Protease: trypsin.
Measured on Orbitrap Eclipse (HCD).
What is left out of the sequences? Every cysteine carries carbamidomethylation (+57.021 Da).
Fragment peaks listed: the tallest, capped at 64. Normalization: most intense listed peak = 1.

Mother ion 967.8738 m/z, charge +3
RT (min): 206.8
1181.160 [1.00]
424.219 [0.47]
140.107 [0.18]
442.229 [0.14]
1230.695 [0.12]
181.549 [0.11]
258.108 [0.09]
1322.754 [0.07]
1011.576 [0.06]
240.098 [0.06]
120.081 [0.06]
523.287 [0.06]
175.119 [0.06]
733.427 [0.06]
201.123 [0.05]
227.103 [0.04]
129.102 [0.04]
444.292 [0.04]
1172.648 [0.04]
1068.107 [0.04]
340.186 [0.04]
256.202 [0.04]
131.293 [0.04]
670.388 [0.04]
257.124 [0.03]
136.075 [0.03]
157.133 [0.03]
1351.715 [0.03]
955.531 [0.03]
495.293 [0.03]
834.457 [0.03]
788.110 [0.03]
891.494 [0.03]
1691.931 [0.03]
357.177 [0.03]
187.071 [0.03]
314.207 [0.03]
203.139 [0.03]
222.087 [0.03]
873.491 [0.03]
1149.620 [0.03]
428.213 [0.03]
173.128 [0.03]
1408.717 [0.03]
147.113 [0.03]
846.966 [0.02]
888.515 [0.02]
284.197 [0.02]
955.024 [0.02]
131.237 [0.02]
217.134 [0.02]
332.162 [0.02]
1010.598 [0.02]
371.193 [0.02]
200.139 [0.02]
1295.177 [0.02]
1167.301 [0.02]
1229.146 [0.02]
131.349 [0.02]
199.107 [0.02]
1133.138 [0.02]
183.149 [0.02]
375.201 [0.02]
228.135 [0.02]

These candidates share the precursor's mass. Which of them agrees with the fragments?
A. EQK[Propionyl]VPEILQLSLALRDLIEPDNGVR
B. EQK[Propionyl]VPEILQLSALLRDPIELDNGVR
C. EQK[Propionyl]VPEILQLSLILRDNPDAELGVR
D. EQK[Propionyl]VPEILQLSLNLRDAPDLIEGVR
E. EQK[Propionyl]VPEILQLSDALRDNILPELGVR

E, i.e. EQK[Propionyl]VPEILQLSDALRDNILPELGVR.

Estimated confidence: high
Peak identities:
- y1, 175.12
- y4, 444.29
- y6, 670.39
- y9, 1010.60
- y13++, 733.43
- y15++, 834.46
- y17++, 955.02
- y18++, 1011.58
- y19++, 1068.11
- y21++, 1181.16
- y22++, 1230.70
- y23++, 1322.75
- b2, 258.11
- b3, 442.23
- y21-NH3++, 1172.65
- b2-H2O, 240.10
- b3-H2O, 424.22
- b4-H2O, 523.29
- LS-CO internal, 173.13
- DA internal, 187.07
- PE-CO internal, 199.11
- NI-CO internal, 200.14
- LS internal, 201.12
- PE internal, 227.10
- NI internal, 228.14
- K[Propionyl]V-CO internal, 256.20
- K[Propionyl]V internal, 284.20
- PEI internal, 340.19
- y17++ isotope, 955.53